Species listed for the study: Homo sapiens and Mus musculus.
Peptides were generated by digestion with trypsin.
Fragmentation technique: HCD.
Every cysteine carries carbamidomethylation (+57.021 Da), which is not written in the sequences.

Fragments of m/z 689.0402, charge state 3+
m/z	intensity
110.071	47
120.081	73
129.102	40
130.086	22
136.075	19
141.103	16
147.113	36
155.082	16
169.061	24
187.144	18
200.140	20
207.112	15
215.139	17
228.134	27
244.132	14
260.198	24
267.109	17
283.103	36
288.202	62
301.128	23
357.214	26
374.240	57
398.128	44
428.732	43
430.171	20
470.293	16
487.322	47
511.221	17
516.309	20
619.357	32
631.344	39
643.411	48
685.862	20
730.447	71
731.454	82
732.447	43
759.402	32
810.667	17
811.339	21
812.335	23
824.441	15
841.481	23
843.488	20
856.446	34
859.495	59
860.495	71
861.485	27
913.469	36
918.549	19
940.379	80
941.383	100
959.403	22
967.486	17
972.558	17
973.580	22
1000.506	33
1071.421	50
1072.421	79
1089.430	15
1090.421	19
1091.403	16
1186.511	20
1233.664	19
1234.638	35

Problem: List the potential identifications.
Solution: APLSLHIVSFSGPQDLDLR
Confidence in the match: 99%

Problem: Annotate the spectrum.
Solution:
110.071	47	immonium H
120.081	73	immonium F
129.102	40	unknown
130.086	22	unknown
136.075	19	unknown
141.103	16	a2
147.113	36	unknown
155.082	16	unknown
169.061	24	unknown
187.144	18	unknown
200.140	20	unknown
207.112	15	unknown
215.139	17	unknown
228.134	27	unknown
244.132	14	unknown
260.198	24	unknown
267.109	17	unknown
283.103	36	unknown
288.202	62	y2
301.128	23	unknown
357.214	26	unknown
374.240	57	unknown
398.128	44	unknown
428.732	43	y7 2+
430.171	20	unknown
470.293	16	unknown
487.322	47	unknown
511.221	17	unknown
516.309	20	y4
619.357	32	b6
631.344	39	y5
643.411	48	unknown
685.862	20	unknown
730.447	71	unknown
731.454	82	unknown
732.447	43	b7
759.402	32	y6
810.667	17	unknown
811.339	21	unknown
812.335	23	unknown
824.441	15	unknown
841.481	23	unknown
843.488	20	unknown
856.446	34	y7
859.495	59	unknown
860.495	71	unknown
861.485	27	unknown
913.469	36	y8
918.549	19	b9
940.379	80	unknown
941.383	100	unknown
959.403	22	unknown
967.486	17	unknown
972.558	17	unknown
973.580	22	unknown
1000.506	33	y9
1071.421	50	unknown
1072.421	79	unknown
1089.430	15	unknown
1090.421	19	unknown
1091.403	16	unknown
1186.511	20	unknown
1233.664	19	unknown
1234.638	35	unknown

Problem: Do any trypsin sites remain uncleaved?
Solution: It has none.